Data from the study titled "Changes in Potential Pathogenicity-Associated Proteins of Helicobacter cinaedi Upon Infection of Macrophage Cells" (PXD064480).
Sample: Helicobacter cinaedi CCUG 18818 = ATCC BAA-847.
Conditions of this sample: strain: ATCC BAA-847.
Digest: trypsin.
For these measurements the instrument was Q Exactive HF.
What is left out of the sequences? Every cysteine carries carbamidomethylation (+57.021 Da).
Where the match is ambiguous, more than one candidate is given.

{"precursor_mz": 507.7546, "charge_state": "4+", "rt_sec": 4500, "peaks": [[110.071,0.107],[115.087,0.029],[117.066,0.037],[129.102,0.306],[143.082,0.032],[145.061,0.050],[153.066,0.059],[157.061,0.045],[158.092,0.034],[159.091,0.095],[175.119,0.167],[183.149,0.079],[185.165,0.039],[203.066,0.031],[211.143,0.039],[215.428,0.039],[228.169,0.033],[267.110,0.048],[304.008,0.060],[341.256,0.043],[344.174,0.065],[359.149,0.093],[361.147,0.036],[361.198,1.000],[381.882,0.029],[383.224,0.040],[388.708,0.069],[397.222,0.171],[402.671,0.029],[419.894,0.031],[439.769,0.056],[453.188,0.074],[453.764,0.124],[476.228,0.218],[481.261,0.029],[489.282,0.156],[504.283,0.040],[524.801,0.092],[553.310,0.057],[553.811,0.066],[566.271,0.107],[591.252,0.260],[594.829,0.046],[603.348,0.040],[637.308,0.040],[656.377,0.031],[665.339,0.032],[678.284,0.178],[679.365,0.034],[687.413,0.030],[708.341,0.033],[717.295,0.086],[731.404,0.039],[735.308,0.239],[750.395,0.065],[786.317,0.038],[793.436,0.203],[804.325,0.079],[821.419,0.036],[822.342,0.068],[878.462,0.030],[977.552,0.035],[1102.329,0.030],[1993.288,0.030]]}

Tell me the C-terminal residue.
Arginine (R).

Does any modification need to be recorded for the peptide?
No modification to report.

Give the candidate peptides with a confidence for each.
KVIWEHIAAGTSGSDDWR, 99%

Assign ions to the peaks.
ion	m/z
immonium H	110.07
int AA-CO	115.09
int SG-CO	117.07
int AA	143.08
int SG	145.06
y1-NH3	158.09
immonium W	159.09
y1	175.12
int SD	203.07
b2-NH3	211.14
b2	228.17
int EH	267.11
b3	341.26
y2-NH3	344.17
y6-H2O^2	359.15
y2	361.20
b6-NH3^2	388.71
b6^2	397.22
y7-H2O^2	402.67
y8-H2O^2	453.19
b7^2	453.76
y3	476.23
b8^2	489.28
b9^2	524.80
b10^2	553.31
b10^2 M+1	553.81
int IWEH	566.27
y4	591.25
b11-H2O^2	594.83
b5	656.38
y5	678.28
y6-H2O	717.30
y6	735.31
b6	793.44
y7-H2O	804.33
y7	822.34
b8	977.55

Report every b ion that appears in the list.
b2, b3, b5, b6, b7, b8, b9 and b10.

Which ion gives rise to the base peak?
m/z 361.198 is assigned as y2, that is, the last 2 residues (WR), charge 1+.

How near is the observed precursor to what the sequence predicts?
The calculated m/z equals 507.7538; accordingly, the error equals +1.6 ppm.